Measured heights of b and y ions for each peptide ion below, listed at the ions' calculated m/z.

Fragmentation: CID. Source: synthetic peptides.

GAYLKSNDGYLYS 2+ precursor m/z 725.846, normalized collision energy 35
1345.642:1 "b12"
1322.626:1 "y11"
1182.579:100 "b11"
1159.563:6 "y10"
1069.495:43 "b10"
1046.479:15 "y9"
918.384:16 "y8"
906.432:6 "b9"
849.410:12 "b8"
831.352:2 "y7"
734.383:3 "b7"
717.309:12 "y6"
697.335:15 "y12²⁺"
673.325:81 "b12²⁺"
661.817:18 "y11²⁺"
620.340:8 "b6"
602.282:5 "y5"
591.793:34 "b11²⁺"
580.285:2 "y10²⁺"
545.261:3 "y4"
535.251:5 "b10²⁺"
533.308:12 "b5"
425.209:1 "b8²⁺"
405.213:15 "b4"
382.197:7 "y3"
292.129:8 "b3"
269.113:24 "y2"

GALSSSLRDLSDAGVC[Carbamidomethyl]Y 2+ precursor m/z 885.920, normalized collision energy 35
1642.774:1 "y15"
1589.759:1 "b16"
1529.690:1 "y14"
1442.658:2 "y13"
1429.728:100 "b15"
1355.626:3 "y12"
1330.660:16 "b14"
1273.638:65 "b13"
1268.594:2 "y11"
1202.601:31 "b12"
1155.510:8 "y10"
1087.574:29 "b11"
1000.542:48 "b10"
999.409:5 "y9"
887.458:1 "b9"
857.409:2 "y16²⁺"
821.891:2 "y15²⁺"
772.431:22 "b8"
771.298:24 "y7"
765.349:4 "y14²⁺"
721.833:1 "y13²⁺"
715.368:16 "b15²⁺"
684.266:12 "y6"
678.317:1 "y12²⁺"
665.833:11 "b14²⁺"
637.323:2 "b13²⁺"
634.801:1 "y11²⁺"
616.330:1 "b7"
601.804:1 "b12²⁺"
569.239:13 "y5"
544.291:1 "b11²⁺"
503.246:3 "b6"
498.202:14 "y4"
444.233:1 "b9²⁺"
441.180:6 "y3"
416.214:1 "b5"
342.112:59 "y2"
329.182:1 "b4"

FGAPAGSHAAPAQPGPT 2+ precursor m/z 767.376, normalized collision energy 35
1414.686:1 "b16"
1329.655:1 "y15"
1317.633:4 "b15"
1260.612:1 "b14"
1258.617:1 "y14"
1163.559:100 "b13"
1161.565:1 "y13"
1090.528:1 "y12"
1035.501:7 "b12"
1033.506:1 "y11"
964.464:1 "b11"
946.474:1 "y10"
867.411:44 "b10"
809.415:1 "y9"
796.374:3 "b9"
738.378:4 "y8"
725.337:1 "b8"
707.847:10 "b16²⁺"
693.842:2 "y16²⁺"
667.341:41 "y7"
665.331:2 "y15²⁺"
659.320:5 "b15²⁺"
630.810:5 "b14²⁺"
629.812:11 "y14²⁺"
588.278:1 "b7"
582.283:2 "b13²⁺"
581.286:1 "y13²⁺"
570.288:1 "y6"
518.254:1 "b12²⁺"
517.257:1 "y11²⁺"
501.246:1 "b6"
499.251:4 "y5"
473.741:1 "y10²⁺"
444.224:1 "b5"
434.209:1 "b10²⁺"
373.187:1 "b4"
371.193:53 "y4"
363.172:1 "b8²⁺"
276.134:1 "b3"
274.140:2 "y3"
217.118:2 "y2"

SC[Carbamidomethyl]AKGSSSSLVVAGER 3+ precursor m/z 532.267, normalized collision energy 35
1064.504:2 "b11"
965.436:5 "b10"
917.505:2 "y9"
852.352:3 "b9"
830.473:1 "y8"
765.320:1 "b8"
754.380:1 "y15²⁺"
743.441:1 "y7"
710.840:4 "b15²⁺"
678.288:1 "b7"
646.319:9 "b14²⁺"
630.357:16 "y6"
617.808:100 "b13²⁺"
591.255:1 "b6"
582.290:44 "b12²⁺"
546.288:4 "y11²⁺"
504.223:5 "b5"
483.221:29 "b10²⁺"
459.256:1 "y9²⁺"
447.202:11 "b4"
432.220:38 "y4"
415.740:2 "y8²⁺"
383.163:1 "b8²⁺"
372.224:2 "y7²⁺"
361.183:62 "y3"
319.107:3 "b3"
315.682:6 "y6²⁺"
304.162:5 "y2"
296.131:1 "b6²⁺"
266.148:2 "y5²⁺"
248.070:2 "b2"
224.105:1 "b4²⁺"
181.095:1 "y3²⁺"
175.119:3 "y1"

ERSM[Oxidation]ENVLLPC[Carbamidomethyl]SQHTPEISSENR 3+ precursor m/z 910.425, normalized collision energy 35
1798.821:1 "b15"
1754.813:1 "y15"
1641.729:18 "y14"
1560.714:7 "b13"
1544.676:1 "y13"
1432.656:2 "b12"
1384.645:5 "y12"
1345.624:3 "b11"
1300.613:1 "y22²⁺"
1297.613:2 "y11"
1278.079:4 "b22²⁺"
1222.563:5 "y21²⁺"
1221.057:12 "b21²⁺"
1185.593:2 "b10"
1179.047:1 "y20²⁺"
1169.555:16 "y10"
1113.020:1 "b19²⁺"
1105.529:2 "y19²⁺"
1088.541:71 "b9"
1069.504:5 "b18²⁺"
1041.008:4 "y18²⁺"
1032.496:35 "y9"
1012.962:4 "b17²⁺"
983.986:1 "y17²⁺"
975.456:22 "b8"
948.441:3 "b16²⁺"
934.452:4 "y16²⁺"
931.448:100 "y8"
899.914:25 "b15²⁺"
877.910:51 "y15²⁺"
862.372:14 "b7"
849.390:16 "b14²⁺"
834.395:5 "y7"
821.368:73 "y14²⁺"
780.861:3 "b13²⁺"
772.842:3 "y13²⁺"
763.304:4 "b6"
716.832:2 "b12²⁺"
705.353:13 "y6"
692.826:4 "y12²⁺"
673.316:1 "b11²⁺"
649.310:4 "y11²⁺"
649.261:4 "b5"
593.300:3 "b10²⁺"
592.269:11 "y5"
585.281:4 "y10²⁺"
520.218:2 "b4"
505.237:4 "y4"
488.232:2 "b8²⁺"
466.228:1 "y8²⁺"
431.690:5 "b7²⁺"
418.204:2 "y3"
382.156:1 "b6²⁺"
373.183:1 "b3"
353.180:1 "y6²⁺"
325.134:1 "b5²⁺"
296.638:1 "y5²⁺"
289.162:3 "y2"
286.151:1 "b2"

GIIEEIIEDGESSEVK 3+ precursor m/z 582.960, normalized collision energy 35
1372.648:1 "b13"
1205.590:1 "y11"
1198.584:1 "b11"
1092.505:1 "y10"
1069.541:1 "b10"
1012.520:1 "b9"
979.421:4 "y9"
897.493:4 "b8"
850.379:4 "y8"
845.425:4 "y15²⁺"
788.883:100 "y14²⁺"
768.450:14 "b7"
735.352:7 "y7"
732.341:29 "y13²⁺"
678.330:7 "y6"
667.820:11 "y12²⁺"
655.366:20 "b6"
603.298:6 "y11²⁺"
549.288:19 "y5"
546.756:34 "y10²⁺"
542.282:9 "b5"
490.214:14 "y9²⁺"
462.256:3 "y4"
425.693:4 "y8²⁺"
413.239:6 "b4"
375.224:4 "y3"
368.180:1 "y7²⁺"
339.669:3 "y6²⁺"
284.197:5 "b3"
275.148:1 "y5²⁺"
246.181:1 "y2"
188.116:1 "y3²⁺"
171.113:2 "b2"

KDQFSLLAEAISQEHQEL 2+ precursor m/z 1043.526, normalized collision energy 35
1957.950:2 "y17"
1842.923:2 "y16"
1825.908:3 "b16"
1714.865:5 "y15"
1697.849:14 "b15"
1567.796:13 "y14"
1560.790:15 "b14"
1480.764:9 "y13"
1431.748:10 "b13"
1367.680:36 "y12"
1303.689:12 "b12"
1254.596:65 "y11"
1216.657:63 "b11"
1183.559:40 "y10"
1103.573:25 "b10"
1054.516:26 "y9"
1032.536:17 "b9"
983.479:34 "y8"
979.479:13 "y17²⁺"
977.979:100 "b17²⁺"
921.965:14 "y16²⁺"
913.458:55 "b16²⁺"
903.493:28 "b8"
870.395:83 "y7"
857.936:11 "y15²⁺"
849.428:18 "b15²⁺"
832.456:35 "b7"
784.402:3 "y14²⁺"
783.363:13 "y6"
719.372:18 "b6"
716.378:2 "b13²⁺"
684.344:3 "y12²⁺"
655.305:10 "y5"
652.348:1 "b12²⁺"
608.832:1 "b11²⁺"
606.288:4 "b5"
592.283:3 "y10²⁺"
552.290:1 "b10²⁺"
526.262:13 "y4"
519.256:4 "b4"
389.203:2 "y3"
372.188:3 "b3"